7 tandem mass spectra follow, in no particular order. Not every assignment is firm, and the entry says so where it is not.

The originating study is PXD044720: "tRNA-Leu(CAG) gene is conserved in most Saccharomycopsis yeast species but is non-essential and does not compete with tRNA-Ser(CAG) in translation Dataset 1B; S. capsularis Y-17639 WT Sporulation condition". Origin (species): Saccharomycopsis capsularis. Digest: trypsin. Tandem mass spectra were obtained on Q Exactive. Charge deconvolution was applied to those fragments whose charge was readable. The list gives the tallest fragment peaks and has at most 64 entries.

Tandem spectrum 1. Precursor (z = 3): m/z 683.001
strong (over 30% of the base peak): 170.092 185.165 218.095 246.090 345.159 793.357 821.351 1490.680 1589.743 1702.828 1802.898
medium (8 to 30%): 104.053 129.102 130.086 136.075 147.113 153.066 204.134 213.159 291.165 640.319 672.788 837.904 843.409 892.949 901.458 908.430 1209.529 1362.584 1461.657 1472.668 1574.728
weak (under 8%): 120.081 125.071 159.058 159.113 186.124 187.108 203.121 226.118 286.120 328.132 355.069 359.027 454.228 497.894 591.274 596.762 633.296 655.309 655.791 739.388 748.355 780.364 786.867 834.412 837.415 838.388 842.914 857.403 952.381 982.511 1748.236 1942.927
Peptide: NMVIVPEM[+15.9949]IGSVIGVYSGK with a calcium ion in place of two protons (+37.947 Da) (unlocalised), 0.90
Observed mass: 2045.981 Da
Identified fragments: 147.11 = y1 | 204.13 = y2 | 291.17 = y3 | 454.23 = y4 | 1490.68 = y14 | 1589.74 = y15 | 1702.83 = y16 | 901.46 = y17(2+) | 246.09 = b2 | 345.16 = b3 | 821.35 = b7 | 129.10 = y1-18 | 130.09 = y1-17 | 186.12 = y2-18 | 187.11 = y2-17 | 1472.67 = y14-18 | 786.87 = y15-17(2+) | 842.91 = y16-18(2+) | 843.41 = y16-17(2+) | 892.95 = y17-17(2+) | 328.13 = b3-17 | 218.10 = a2 | 793.36 = a7 | 185.17 = int VI-28 | 213.16 = int VI | 104.05 = imm M | 136.08 = imm Y

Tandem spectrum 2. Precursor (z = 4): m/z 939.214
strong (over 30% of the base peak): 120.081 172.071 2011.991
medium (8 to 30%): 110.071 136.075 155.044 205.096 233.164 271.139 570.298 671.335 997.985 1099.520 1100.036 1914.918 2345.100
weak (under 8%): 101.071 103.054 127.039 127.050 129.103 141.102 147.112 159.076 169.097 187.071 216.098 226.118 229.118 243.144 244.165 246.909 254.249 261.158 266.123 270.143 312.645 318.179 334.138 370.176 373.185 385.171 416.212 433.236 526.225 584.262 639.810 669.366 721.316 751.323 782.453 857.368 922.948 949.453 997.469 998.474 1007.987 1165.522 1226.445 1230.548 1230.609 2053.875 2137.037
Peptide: GNVFTNYQTGTILFGEPATN[+0.9840]AQHSFFQLVHQGTK, 0.45; GNVFTNYQTGTILFGEPATNAQ[+0.9840]HSFFQLVHQGTK, 0.20; GNVFTNYQTGTILFGEPATNAQHSFFQ[+0.9840]LVHQGTK, 0.15
The fragments leave the site open.
Observed mass: 3752.827 Da
Identified fragments (top candidate): 147.11 = y1 | 433.24 = y4 | 570.30 = y5 | 669.37 = y6 | 782.45 = y7 | 1914.92 = y17 | 671.34 = y18(3+) | 1099.52 = y20(2+) | 2345.10 = y21 | 172.07 = b2 | 271.14 = b3 | 2011.99 = b19 | 129.10 = y1-18 | 416.21 = y4-17 | 949.45 = y17-17(2+) | 997.99 = y18-17(2+) | 155.04 = b2-17 | 1165.52 = b11-18 | 243.14 = a3 | 141.10 = int PA-28 | 159.08 = int TG | 169.10 = int PA | 187.07 = int GE | 205.10 = int FG | 216.10 = int TN | 233.16 = int LF-28 | 261.16 = int LF | 266.12 = int QH | 270.14 = int PAT | 318.18 = int LFG | 334.14 = int FGE | 385.17 = int PATN[+0.9840] | 526.23 = int FTNY | 584.26 = int PATN[+0.9840]AQ | 101.07 = imm Q | 110.07 = imm H | 120.08 = imm F | 136.08 = imm Y

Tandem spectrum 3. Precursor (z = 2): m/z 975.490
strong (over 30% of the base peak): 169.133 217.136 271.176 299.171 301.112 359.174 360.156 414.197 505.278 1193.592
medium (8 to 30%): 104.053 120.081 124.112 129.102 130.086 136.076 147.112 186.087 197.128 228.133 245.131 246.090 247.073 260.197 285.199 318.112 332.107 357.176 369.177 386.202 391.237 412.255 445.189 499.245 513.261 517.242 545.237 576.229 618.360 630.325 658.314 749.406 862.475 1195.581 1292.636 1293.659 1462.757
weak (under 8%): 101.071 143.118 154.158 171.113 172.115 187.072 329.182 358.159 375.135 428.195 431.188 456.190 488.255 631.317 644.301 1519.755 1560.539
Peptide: not identified
Observed mass: 1948.965 Da

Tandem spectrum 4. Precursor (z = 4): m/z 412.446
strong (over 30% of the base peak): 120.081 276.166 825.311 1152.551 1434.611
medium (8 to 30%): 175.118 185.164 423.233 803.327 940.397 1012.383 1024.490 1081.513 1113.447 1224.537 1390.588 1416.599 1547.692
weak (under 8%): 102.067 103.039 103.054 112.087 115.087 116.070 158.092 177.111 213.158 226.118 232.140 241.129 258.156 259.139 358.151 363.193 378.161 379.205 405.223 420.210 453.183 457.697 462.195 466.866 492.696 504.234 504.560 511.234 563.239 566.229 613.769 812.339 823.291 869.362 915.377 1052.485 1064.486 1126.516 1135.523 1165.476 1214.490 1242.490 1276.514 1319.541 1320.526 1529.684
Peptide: no peptide assigned
Observed mass: 1645.755 Da

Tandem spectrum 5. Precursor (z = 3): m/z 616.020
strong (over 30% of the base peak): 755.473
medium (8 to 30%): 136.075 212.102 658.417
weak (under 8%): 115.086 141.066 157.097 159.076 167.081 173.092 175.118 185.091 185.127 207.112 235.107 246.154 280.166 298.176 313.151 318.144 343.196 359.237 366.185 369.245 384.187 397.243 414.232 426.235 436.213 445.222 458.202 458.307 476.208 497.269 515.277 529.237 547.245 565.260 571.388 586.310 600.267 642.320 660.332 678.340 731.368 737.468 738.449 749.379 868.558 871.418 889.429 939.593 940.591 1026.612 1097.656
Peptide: unknown
Observed mass: 1845.038 Da

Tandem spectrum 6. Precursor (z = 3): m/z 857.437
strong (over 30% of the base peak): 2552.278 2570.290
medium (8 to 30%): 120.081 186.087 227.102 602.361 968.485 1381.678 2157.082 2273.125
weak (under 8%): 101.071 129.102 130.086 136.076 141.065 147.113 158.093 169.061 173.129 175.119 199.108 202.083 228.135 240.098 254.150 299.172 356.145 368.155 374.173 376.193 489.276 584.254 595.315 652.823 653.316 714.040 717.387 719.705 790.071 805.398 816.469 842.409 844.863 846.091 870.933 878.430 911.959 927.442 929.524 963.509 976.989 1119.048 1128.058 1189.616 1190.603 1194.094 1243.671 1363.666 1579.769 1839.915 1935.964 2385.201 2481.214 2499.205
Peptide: unidentified
Observed mass: 2569.289 Da

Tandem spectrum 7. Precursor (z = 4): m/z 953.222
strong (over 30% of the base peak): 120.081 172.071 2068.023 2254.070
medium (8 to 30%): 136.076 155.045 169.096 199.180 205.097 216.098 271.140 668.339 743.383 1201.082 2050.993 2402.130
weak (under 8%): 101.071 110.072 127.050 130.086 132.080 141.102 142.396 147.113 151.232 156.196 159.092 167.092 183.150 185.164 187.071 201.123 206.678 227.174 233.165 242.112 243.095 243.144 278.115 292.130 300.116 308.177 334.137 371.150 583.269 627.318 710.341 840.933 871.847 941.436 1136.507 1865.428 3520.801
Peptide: GNVFTNYQTGTILFGEPATNAQHSFFQLVH[+57.0215]QGTK, 0.35
Observed mass: 3808.859 Da
Identified fragments: 147.11 = y1 | 627.32 = y5 | 743.38 = y12(2+) | 2068.02 = y18 | 2254.07 = y20 | 1201.08 = y21(2+) | 172.07 = b2 | 271.14 = b3 | 130.09 = y1-17 | 2050.99 = y18-17 | 155.05 = b2-17 | 243.14 = a3 | 141.10 = int PA-28 | 169.10 = int PA | 187.07 = int GE | 199.18 = int IL-28 | 205.10 = int FG | 216.10 = int TN | 227.17 = int IL | 278.12 = int NY | 292.13 = int YQ | 334.14 = int FGE | 101.07 = imm Q | 110.07 = imm H | 120.08 = imm F | 136.08 = imm Y